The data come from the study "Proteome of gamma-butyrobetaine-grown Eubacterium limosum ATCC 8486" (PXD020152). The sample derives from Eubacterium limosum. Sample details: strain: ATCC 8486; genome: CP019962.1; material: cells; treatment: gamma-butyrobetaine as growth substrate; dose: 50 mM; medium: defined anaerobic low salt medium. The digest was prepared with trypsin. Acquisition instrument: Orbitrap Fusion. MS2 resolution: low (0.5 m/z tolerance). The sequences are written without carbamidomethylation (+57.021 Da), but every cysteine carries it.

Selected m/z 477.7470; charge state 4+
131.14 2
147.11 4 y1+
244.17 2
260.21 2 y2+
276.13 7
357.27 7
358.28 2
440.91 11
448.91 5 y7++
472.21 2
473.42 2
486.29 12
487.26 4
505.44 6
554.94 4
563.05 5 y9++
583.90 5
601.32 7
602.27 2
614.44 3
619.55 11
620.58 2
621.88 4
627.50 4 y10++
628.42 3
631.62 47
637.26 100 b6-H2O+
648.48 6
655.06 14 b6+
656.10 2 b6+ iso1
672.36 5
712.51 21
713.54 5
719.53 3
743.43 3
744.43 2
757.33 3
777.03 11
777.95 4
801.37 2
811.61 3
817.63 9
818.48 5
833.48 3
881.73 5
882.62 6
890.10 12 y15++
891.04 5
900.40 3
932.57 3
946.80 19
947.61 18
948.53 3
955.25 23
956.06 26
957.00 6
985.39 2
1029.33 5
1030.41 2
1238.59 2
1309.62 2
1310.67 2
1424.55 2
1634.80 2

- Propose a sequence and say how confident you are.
  * EEVPEAEVEHEKEILK [98%]

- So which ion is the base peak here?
  The m/z 637.26 peak is b6-H2O+, meaning the first 6 residues (EEVPEA), charge 1+ after loss of water.

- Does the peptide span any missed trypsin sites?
  The number of missed sites is 1: after K12.